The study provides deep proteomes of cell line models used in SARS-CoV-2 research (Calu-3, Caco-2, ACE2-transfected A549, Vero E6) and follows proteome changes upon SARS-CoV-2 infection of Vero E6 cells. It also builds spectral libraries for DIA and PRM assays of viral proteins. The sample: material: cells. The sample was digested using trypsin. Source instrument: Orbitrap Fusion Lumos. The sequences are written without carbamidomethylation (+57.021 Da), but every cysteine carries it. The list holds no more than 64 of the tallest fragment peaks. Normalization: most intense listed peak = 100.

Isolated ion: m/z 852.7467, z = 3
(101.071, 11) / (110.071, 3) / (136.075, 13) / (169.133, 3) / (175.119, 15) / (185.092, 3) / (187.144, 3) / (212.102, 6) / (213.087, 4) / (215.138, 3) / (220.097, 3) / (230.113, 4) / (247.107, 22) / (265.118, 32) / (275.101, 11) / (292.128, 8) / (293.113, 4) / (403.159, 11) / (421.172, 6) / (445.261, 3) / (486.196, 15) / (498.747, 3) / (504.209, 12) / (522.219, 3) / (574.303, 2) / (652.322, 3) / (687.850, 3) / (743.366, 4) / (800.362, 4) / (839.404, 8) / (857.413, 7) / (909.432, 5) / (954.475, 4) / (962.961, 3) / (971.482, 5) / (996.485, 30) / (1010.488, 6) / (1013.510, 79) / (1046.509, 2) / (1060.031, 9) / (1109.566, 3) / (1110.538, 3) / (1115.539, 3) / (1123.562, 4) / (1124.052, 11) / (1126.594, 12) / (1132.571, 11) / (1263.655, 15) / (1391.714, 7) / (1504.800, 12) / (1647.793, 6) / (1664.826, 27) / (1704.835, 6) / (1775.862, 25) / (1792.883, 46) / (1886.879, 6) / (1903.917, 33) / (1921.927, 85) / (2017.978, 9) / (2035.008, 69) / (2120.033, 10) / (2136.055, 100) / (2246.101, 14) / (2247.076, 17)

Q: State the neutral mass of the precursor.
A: Result 2555.218 Da; calc: (m/z − 1.00728) × 3.

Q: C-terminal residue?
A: R, arginine.

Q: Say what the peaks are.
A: y1 = 175.119, y3 = 445.261, y4 = 574.303, y8 = 1013.510, y9 = 1126.594, y10 = 1263.655, y11 = 1391.714, y12 = 1504.800, y13 = 1664.826, y14 = 1792.883, y15 = 1921.927, y16 = 2035.008, y17 = 2136.055, y18^2 = 1132.571, b2 = 293.113, b3 = 421.172, b4 = 522.219, y6-NH3 = 800.362, y8-NH3 = 996.485, y8-NH3^2 = 498.747, y9-NH3 = 1109.566, y11-NH3^2 = 687.850, y13-NH3 = 1647.793, y14-NH3 = 1775.862, y15-H2O = 1903.917, y16-NH3 = 2017.978, y18-H2O = 2246.101, y18-NH3 = 2247.076, y18-H2O^2 = 1123.562, y18-NH3^2 = 1124.052, b2-H2O = 275.101, b3-H2O = 403.159, b4-H2O = 504.209, a2 = 265.118, internal TL-CO = 187.144, internal QT-H2O = 212.102, internal TL = 215.138, internal QT = 230.113, internal YQ = 292.128, imm(Q) = 101.071, imm(H) = 110.071, imm(Y) = 136.075

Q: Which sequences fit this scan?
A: EYQTLEQCLQHIPVNEENRR - very high, 99%

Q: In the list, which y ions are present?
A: y1, y3, y4, y8, y9, y10, y11, y12, y13, y14, y15, y16, y17 and y18.

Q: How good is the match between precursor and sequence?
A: m/z (calc) = 852.7468; error = -0.2 ppm.